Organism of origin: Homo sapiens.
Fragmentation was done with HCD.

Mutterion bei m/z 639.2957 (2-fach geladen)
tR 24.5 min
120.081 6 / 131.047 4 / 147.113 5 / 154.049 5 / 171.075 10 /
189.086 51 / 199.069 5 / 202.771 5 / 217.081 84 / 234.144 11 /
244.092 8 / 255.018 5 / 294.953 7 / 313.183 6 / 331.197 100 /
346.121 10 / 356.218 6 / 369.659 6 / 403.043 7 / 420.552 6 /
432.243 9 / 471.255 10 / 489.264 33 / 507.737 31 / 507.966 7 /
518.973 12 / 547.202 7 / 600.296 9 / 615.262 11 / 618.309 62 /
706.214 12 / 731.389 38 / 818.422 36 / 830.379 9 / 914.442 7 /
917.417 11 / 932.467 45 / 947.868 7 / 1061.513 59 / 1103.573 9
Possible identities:
1. SEENSIEGTPSK (confidence 0.99)
PTMs: none
Calculated monoisotopic mass: 1276.5783 Da
Explained intensity: 77%
Measured neutral mass: 1276.577 Da
Assignments:
120.081 6 ? / 131.047 4 ? / 147.113 5 y1 / 154.049 5 ? / 171.075 10 ? /
189.086 51 a2 / 199.069 5 b2-H2O / 202.771 5 ? / 217.081 84 b2 / 234.144 11 y2 /
244.092 8 EN internal / 255.018 5 ? / 294.953 7 ? / 313.183 6 y3-H2O / 331.197 100 y3 /
346.121 10 b3 / 356.218 6 ? / 369.659 6 ? / 403.043 7 ? / 420.552 6 ? /
432.243 9 y4 / 471.255 10 y5-H2O / 489.264 33 y5 / 507.737 31 ? / 507.966 7 ? /
518.973 12 ? / 547.202 7 b5 / 600.296 9 y6-H2O / 615.262 11 ? / 618.309 62 y6 /
706.214 12 ? / 731.389 38 y7 / 818.422 36 y8 / 830.379 9 ? / 914.442 7 y9-H2O /
917.417 11 ? / 932.467 45 y9 / 947.868 7 ? / 1061.513 59 y10 / 1103.573 9 ?